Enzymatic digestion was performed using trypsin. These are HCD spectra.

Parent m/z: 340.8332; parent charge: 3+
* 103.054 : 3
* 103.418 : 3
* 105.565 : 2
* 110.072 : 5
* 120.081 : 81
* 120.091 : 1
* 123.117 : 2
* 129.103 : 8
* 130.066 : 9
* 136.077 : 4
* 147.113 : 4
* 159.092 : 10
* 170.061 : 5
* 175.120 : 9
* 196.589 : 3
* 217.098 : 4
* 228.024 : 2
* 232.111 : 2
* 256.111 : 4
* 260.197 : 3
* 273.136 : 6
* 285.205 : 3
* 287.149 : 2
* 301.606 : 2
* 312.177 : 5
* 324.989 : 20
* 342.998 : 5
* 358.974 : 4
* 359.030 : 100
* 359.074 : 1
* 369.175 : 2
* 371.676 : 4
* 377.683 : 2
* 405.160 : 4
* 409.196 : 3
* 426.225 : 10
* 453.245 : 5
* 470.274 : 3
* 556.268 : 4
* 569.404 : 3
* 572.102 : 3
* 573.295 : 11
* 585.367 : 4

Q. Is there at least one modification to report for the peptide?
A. No.

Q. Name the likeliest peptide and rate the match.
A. FNWFNHR - 95%

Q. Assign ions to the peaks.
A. 110.072 [Imm-H]; 120.081 [Imm-F]; 159.092 [Imm-W]; 175.120 [y1+]; 287.149 [y4++]; 312.177 [y2+]; 371.676 [y5-NH3++]; 409.196 [y3-NH3+]; 426.225 [y3+]; 556.268 [y4-NH3+]; 573.295 [y4+]

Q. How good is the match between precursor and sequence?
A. The calculated m/z equals 340.8315; accordingly, the error equals +5.1 ppm.

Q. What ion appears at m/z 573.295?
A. Identity of m/z 573.295: y4+ - the last 4 residues (FNHR), charge 1+.